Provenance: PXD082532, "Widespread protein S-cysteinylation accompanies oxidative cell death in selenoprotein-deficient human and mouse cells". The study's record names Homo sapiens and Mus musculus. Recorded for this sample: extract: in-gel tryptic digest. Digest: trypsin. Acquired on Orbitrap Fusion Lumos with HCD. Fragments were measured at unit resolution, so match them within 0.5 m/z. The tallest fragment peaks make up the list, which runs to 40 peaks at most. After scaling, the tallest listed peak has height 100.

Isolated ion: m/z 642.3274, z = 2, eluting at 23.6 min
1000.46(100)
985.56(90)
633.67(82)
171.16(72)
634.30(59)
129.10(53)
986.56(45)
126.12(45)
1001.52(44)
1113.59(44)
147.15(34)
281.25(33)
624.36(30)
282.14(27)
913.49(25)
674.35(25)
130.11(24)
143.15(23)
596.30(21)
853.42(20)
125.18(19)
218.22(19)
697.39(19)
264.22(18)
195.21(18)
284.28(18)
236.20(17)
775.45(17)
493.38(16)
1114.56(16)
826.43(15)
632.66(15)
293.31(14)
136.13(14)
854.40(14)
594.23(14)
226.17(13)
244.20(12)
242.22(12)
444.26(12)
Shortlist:
  (ac)-KLSSETYSQAK: 85%
Modifications: acetylation on the N-terminus | Elemental formula: C55H90N14O21 | Precursor mass error: -0.2 ppm | Share of listed intensity explained: 54% | Taxon: Homo sapiens | Residues whose order the peaks leave open: Y7-Q9
What each peak is:
147.15  y1
218.22  y2
596.30  y5
697.39  y6
826.43  y7
913.49  y8
1000.46  y9
1113.59  y10
171.16  b1
284.28  b2
129.10  y1-H2O
143.15  a1
633.67  precursor-H2O(2+)
634.30  precursor-NH3(2+)
136.13  imm. Y
1001.52  y9 iso1
1114.56  y10 iso1